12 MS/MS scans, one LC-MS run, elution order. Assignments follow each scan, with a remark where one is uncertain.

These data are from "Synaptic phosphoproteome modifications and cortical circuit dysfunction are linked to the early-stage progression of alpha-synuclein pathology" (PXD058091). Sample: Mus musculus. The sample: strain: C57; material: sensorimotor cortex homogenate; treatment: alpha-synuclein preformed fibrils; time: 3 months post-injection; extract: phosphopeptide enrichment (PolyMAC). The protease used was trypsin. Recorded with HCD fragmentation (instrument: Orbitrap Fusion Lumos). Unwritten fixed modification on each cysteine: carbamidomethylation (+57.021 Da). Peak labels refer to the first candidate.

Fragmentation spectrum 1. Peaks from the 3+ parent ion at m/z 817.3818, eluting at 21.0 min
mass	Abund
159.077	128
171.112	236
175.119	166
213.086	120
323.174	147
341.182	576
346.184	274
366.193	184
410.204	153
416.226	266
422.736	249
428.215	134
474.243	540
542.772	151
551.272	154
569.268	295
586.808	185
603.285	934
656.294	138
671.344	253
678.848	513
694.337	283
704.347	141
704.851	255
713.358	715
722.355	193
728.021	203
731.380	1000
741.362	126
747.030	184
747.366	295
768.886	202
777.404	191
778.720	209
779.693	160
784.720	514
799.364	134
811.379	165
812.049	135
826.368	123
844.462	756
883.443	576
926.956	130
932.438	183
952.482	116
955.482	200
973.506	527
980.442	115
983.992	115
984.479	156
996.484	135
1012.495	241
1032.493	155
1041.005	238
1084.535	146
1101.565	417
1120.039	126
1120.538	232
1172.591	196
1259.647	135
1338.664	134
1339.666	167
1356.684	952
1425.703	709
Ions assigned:
  175.119 y1 +R
  346.184 y3 +GN
  474.243 y4 +Q
  603.285 y5 +E
  731.380 y6 +K
  366.193 y6^2
  844.462 y7 +L
  422.736 y7^2
  973.506 y8 +E
  1101.565 y9 +Q
  1172.591 y10 +A
  586.808 y10^2
  1259.647 y11 +S
  1356.684 y12 +P
  678.848 y12^2
  932.438 y16^2
  779.693 y23^3
  171.112 b2 +LG
  799.364 b10
  1084.535 y9-NH3
  542.772 y9-NH3^2
  1338.664 y12-H2O
  1339.666 y12-NH3
  1425.703 y13-H3PO4
  777.404 y14-H3PO4^2
  883.443 y16-H3PO4^2
  926.956 y17-H3PO4^2
  983.992 y19-H3PO4^2
  1012.495 y20-H3PO4^2
  1041.005 y21-H3PO4^2
  1120.039 y23-H3PO4^2
  569.268 b8-H2O
  996.484 b12-H3PO4
  980.442 b20-NH3^2
  1032.493 b22-H3PO4^2
  784.720 parent-H3PO4^3
  811.379 parent-H2O^3
  159.077 int. GT
  213.086 int. PD
  341.182 int. PDK
  428.215 int. SPDK
  1120.538 y23-H3PO4^2 13C
Match: LGTGGGGSPDKS[+79.9663]PSAQELKEQGNR, probability 0.99
PTMs: phosphorylation on S12 | Matched intensity: 74% | Protein's organism: Mus musculus | Neutral mass: 2449.124 Da

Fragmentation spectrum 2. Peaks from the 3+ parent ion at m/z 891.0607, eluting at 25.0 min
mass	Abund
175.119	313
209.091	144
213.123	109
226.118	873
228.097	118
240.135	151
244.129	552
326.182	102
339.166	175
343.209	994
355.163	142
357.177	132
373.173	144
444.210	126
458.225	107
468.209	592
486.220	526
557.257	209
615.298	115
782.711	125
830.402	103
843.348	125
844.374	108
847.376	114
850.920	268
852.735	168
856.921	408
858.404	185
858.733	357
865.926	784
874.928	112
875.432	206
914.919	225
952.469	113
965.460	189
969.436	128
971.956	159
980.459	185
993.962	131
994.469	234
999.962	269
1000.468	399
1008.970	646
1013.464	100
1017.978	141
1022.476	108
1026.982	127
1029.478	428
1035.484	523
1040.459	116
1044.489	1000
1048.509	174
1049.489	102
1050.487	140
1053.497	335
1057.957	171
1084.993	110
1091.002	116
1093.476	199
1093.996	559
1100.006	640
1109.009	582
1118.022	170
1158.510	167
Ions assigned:
  175.119 y1 +R
  343.209 y3 +PA
  914.919 y17^2
  1057.957 y21^2
  1093.476 y22^2 +A
  357.177 b3 +[+42.0106]-ADK
  486.220 b4 +E
  557.257 b5 +A
  843.348 b9
  326.182 y3-NH3
  1048.509 y10-H3PO4
  830.402 y16-H3PO4^2
  865.926 y17-H3PO4^2
  980.459 y20-H3PO4^2
  1008.970 y21-H3PO4^2
  1044.489 y22-H3PO4^2
  1109.009 y23-H3PO4^2
  339.166 b3-H2O
  468.209 b4-H2O
  458.225 a4
  858.404 parent-H3PO4^3
  226.118 int. AGP
  244.129 int. DK
  355.163 int. DKE-H2O
  373.173 int. DKE
  444.210 int. DKEA
  858.733 parent-H3PO4^3 13C
Match: [+42.0106]-ADKEAGGGDAGPRETAPTSTYSS[+79.9663]PAR, probability 0.40 or [+42.0106]-ADKEAGGGDAGPRETAPTSTYS[+79.9663]SPAR, probability 0.10 or [+42.0106]-ADKEAGGGDAGPRETAPTS[+79.9663]TYSSPAR, probability 0.10 or [+42.0106]-ADKEAGGGDAGPRET[+79.9663]APTSTYSSPAR, probability 0.10
Neutral mass: 2670.160 Da

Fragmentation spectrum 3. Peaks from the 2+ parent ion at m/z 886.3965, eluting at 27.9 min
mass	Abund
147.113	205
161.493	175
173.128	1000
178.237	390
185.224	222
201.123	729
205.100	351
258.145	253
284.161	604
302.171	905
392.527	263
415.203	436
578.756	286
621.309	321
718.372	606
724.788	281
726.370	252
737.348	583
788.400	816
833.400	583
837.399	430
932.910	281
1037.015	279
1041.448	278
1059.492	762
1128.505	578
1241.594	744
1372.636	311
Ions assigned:
  147.113 y1 +K
  718.372 y6
  833.400 y7 +D
  1059.492 y9 +PE
  201.123 b2 +TV
  302.171 b3 +T
  258.145 y2-H2O
  1241.594 y11-H3PO4
  621.309 y11-H3PO4^2
  1372.636 y12-H3PO4
  737.348 y13-H3PO4^2
  284.161 b3-H2O
  415.203 b4-H2O
  173.128 a2
  837.399 parent-H3PO4^2
Match: TVTMIS[+79.9663]PEDEQKGEK, probability 0.99
PTMs: phosphorylation on S6 | Matched intensity: 66% | Neutral mass: 1770.778 Da

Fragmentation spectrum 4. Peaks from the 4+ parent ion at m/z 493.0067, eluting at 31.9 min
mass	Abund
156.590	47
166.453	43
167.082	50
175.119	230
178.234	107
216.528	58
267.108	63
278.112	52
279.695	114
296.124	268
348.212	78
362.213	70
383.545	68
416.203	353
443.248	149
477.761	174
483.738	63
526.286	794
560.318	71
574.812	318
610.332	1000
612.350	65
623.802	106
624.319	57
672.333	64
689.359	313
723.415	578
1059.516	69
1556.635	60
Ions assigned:
  175.119 y1 +R
  279.695 y4^2 +VKR
  443.248 y7^2 +PDD
  623.802 y10^2 +PPS[+79.9663]
  416.203 y10^3
  610.332 b6
  723.415 b7 +L
  362.213 b7^2
  477.761 y8-H3PO4^2
  526.286 y9-H3PO4^2
  574.812 y10-H3PO4^2
Match: ALRPGDLPPS[+79.9663]PDDVKRR, probability 0.90
PTMs: phosphorylation on S10 | Matched intensity: 71% | Protein's organism: Mus musculus | Neutral mass: 1967.998 Da

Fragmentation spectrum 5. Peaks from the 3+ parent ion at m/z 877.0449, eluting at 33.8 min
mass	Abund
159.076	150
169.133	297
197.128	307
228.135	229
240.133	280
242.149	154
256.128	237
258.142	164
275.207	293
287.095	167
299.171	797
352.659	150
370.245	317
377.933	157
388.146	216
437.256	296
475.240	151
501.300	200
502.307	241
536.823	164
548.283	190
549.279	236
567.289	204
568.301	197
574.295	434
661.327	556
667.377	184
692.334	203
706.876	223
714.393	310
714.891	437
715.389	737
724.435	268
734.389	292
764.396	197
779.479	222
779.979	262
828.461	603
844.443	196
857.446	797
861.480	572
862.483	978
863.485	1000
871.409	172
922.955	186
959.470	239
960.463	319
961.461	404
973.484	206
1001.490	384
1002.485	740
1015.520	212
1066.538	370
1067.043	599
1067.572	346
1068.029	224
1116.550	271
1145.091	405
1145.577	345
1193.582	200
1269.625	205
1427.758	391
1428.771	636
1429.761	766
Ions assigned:
  574.295 y5
  661.327 y6 +S
  857.446 y8 +PV
  1001.490 y10 +GS
  1116.550 y11 +D
  922.955 y18^2
  973.484 y19^2 +T
  159.076 b2 +AS
Match: ASS[+79.9663]DGEGTMSRPASVDGSPVSPSTNR, probability 0.75 or AS[+79.9663]SDGEGTMSRPASVDGSPVSPSTNR, probability 0.10
Protein's organism: Mus musculus | Neutral mass: 2628.113 Da

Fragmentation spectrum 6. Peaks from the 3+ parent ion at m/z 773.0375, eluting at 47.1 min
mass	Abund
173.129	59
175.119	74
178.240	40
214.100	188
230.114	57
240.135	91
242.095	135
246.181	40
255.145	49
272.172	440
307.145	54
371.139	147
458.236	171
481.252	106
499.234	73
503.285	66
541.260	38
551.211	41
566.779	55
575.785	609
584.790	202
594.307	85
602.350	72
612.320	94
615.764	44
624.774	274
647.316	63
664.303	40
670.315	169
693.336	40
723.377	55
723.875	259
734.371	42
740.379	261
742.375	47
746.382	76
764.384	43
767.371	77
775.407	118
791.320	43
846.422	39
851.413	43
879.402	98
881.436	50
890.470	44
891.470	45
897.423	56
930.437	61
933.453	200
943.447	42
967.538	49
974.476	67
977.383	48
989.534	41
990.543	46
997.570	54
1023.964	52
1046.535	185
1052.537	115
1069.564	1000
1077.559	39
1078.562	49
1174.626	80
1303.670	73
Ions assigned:
  175.119 y1 +R
  272.172 y2 +P
  458.236 y4 +GE
  670.315 y6 +PD
  624.774 y11^2
  1069.564 b10
  612.320 b12^2 +PG
  930.437 b17^2
  255.145 y2-NH3
  575.785 y11-H3PO4^2
  615.764 y11-H2O^2
  1052.537 b10-NH3
  775.407 b15-H3PO4^2
  974.476 b19-H3PO4^2
  740.379 parent-H3PO4^3
Match: RSEGALQVLDPGSRT[+79.9663]PDGEPR, probability 0.75 or RSEGALQVLDPGS[+79.9663]RTPDGEPR, probability 0.15
Protein's organism: Mus musculus | Neutral mass: 2316.091 Da

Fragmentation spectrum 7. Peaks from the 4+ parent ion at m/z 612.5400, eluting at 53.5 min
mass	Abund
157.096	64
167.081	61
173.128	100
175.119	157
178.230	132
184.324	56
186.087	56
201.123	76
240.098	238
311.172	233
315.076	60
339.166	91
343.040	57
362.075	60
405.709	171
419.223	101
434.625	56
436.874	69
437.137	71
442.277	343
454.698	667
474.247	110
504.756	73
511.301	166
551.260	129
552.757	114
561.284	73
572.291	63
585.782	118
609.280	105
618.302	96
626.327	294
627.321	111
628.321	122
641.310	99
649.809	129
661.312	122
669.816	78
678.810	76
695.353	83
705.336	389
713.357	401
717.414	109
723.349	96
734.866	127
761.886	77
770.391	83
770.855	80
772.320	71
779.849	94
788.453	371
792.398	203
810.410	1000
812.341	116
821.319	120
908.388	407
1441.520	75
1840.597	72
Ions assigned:
  175.119 y1 +R
  442.277 y4 +GPL
  609.280 y5 +S[+79.9663]
  908.388 y8 +PSD
  454.698 y8^2
  551.260 b5
  585.782 b11^2
  734.866 b14^2 +IQG
  770.391 b15^2 +A
  511.301 y5-H3PO4
  626.327 y6-H3PO4
  713.357 y7-H3PO4
  810.410 y8-H3PO4
  405.709 y8-H3PO4^2
  173.128 int. SI-CO
  186.087 int. QG
  201.123 int. SI
Match: LGDQHADKAFSIQGAPSDS[+79.9663]GPLR, probability 0.90
PTMs: phosphorylation on S19 | Matched intensity: 49% | Neutral mass: 2446.131 Da

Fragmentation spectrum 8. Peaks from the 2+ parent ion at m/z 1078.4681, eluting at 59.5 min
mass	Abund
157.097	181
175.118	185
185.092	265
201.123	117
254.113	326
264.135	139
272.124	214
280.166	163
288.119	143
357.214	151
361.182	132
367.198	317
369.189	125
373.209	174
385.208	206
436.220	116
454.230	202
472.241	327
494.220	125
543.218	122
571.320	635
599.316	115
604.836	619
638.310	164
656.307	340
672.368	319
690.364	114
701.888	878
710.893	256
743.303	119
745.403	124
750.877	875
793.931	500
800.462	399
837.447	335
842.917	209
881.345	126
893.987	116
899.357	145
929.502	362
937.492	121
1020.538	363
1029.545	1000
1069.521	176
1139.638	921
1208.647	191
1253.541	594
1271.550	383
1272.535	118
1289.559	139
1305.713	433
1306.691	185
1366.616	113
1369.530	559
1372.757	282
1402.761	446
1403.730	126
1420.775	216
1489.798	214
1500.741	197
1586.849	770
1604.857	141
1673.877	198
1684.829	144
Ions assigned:
  373.209 y3 +PEK
  1369.530 y11
  201.123 b2 +IS
  1271.550 y11-H3PO4
  656.307 b6-H2O
Match: ISEASWLPEEHYS[+79.9663]SSPEK, probability 0.30 or ISEASWLPEEHYSSS[+79.9663]PEK, probability 0.15 or ISEASWLPEEHYSS[+79.9663]SPEK, probability 0.15
Neutral mass: 2154.922 Da

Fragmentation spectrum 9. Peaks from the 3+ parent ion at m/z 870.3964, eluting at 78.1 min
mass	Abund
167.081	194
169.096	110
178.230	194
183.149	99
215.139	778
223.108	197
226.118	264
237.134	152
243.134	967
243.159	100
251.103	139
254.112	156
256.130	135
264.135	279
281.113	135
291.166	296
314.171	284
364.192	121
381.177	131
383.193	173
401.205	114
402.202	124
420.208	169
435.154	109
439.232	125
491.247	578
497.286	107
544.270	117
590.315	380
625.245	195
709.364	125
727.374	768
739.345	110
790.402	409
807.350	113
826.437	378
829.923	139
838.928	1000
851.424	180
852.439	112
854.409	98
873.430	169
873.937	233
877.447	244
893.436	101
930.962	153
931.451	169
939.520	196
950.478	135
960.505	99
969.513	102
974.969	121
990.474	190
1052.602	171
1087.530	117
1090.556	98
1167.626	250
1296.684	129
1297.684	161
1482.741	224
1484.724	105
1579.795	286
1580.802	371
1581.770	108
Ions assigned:
  291.166 y3 +GSK
  420.208 y4 +E
  491.247 y5 +A
  590.315 y6 +V
  727.374 y7 +H
  364.192 y7^2
  826.437 y8 +V
  939.520 y9 +L
  1052.602 y10 +L
  1167.626 y11 +D
  1296.684 y12 +E
  1482.741 y14 +GE
  1579.795 y15 +P
  790.402 y15^2
  838.928 y16^2 +P
  243.134 b2 +LE
  314.171 b3 +A
  401.205 b4 +S
  402.202 y4-H2O
  709.364 y7-H2O
  829.923 y16-H2O^2
  873.430 y17-H3PO4^2
  930.962 y18-H3PO4^2
  383.193 b4-H2O
  215.139 a2
  223.108 int. SY-CO
  237.134 int. VH
  251.103 int. SY
  381.177 int. PPGE
  625.245 int. PPGEED
  873.937 y17-H3PO4^2 13C
  1297.684 y12 13C
  1580.802 y15 13C
Match: LEASYSDS[+79.9663]PPGEEDLLVHVAEGSK, probability 0.95
PTMs: phosphorylation on S8 | Matched intensity: 70% | Protein's organism: Mus musculus | Neutral mass: 2608.167 Da

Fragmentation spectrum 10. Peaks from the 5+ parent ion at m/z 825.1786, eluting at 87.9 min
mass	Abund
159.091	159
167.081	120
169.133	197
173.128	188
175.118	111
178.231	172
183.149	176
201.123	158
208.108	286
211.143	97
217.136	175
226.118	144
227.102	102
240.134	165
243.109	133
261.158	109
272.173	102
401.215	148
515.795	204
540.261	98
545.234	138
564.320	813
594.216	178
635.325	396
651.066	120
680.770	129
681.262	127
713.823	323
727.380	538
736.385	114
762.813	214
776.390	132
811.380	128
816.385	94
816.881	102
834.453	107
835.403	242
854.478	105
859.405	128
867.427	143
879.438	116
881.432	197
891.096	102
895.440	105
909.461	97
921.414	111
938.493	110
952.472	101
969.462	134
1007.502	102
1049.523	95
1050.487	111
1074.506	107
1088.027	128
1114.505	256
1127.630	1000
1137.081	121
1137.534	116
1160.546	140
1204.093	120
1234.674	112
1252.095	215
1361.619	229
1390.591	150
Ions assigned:
  175.118 y1 +R
  401.215 y3 +PE
  635.325 y5 +PH
  515.795 y9^2
  1127.630 y10 +P
  564.320 y10^2
  1088.027 y19^2
  1252.095 y23^2
  867.427 y24^3 +P
  921.414 b8
  540.261 b5-H2O
  217.136 a2
Match: IMNQASEFYLASS[+79.9663]PPSGSFMDDSAMHIPPGLKPHPER, probability 0.55 or IMNQASEFYLAS[+79.9663]SPPSGSFMDDSAMHIPPGLKPHPER, probability 0.20 or IMNQASEFY[+79.9663]LASSPPSGSFMDDSAMHIPPGLKPHPER, probability 0.10
Protein's organism: Mus musculus | Neutral mass: 4120.857 Da

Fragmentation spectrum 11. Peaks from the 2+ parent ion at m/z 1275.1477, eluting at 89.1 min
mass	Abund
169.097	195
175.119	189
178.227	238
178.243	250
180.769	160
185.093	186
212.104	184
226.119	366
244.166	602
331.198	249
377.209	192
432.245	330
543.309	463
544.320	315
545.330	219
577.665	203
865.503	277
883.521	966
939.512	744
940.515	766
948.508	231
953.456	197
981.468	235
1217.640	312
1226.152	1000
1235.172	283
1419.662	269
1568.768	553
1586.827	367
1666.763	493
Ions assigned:
  244.166 y2 +PK
  331.198 y3 +S
  432.245 y4 +T
  545.330 y5 +L
  883.521 y9
  1666.763 b15
  865.503 y9-H2O
  940.515 y18-NH3^2
  1568.768 b15-H3PO4
  1226.152 parent-H3PO4^2
  169.097 int. PA
  185.093 int. SP
  226.119 int. PAG
Match: AVS[+79.9663]EVSINRSLDSLDPAGLLTSPK, probability 0.25 or AVSEVS[+79.9663]INRSLDSLDPAGLLTSPK, probability 0.15 or AVSEVSINRSLDS[+79.9663]LDPAGLLTSPK, probability 0.10 or AVSEVSINRS[+79.9663]LDSLDPAGLLTSPK, probability 0.10
Neutral mass: 2548.281 Da

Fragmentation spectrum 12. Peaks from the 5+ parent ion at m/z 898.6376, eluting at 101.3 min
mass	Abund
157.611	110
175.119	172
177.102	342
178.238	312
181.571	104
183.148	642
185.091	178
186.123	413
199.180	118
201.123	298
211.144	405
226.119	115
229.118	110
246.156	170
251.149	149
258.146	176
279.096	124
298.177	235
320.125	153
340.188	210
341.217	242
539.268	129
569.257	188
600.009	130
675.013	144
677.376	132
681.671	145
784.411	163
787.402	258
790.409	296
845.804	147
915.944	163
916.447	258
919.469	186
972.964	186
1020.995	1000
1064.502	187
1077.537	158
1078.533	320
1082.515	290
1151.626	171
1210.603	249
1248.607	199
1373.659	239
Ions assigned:
  175.119 y1 +R
  246.156 y2 +A
  790.409 y8
  1082.515 y10 +YE
  1210.603 y11 +K
  1373.659 y12 +Y
  915.944 y16^2
  1020.995 y18^2 +PI
  1077.537 y19^2 +L
  320.125 b3 +GFD
  972.964 b18^2
  1064.502 y10-H2O
  177.102 a2
  258.146 int. SGI
  340.188 int. PIE
  569.257 int. PIEND
  916.447 y16^2 13C
Match: GFDPSSPVLHELTFQAMSYDLLPIENDVYKYETSGIGEAR, probability 0.90
PTMs: none | Matched intensity: 44% | Protein's organism: Mus musculus | Neutral mass: 4488.152 Da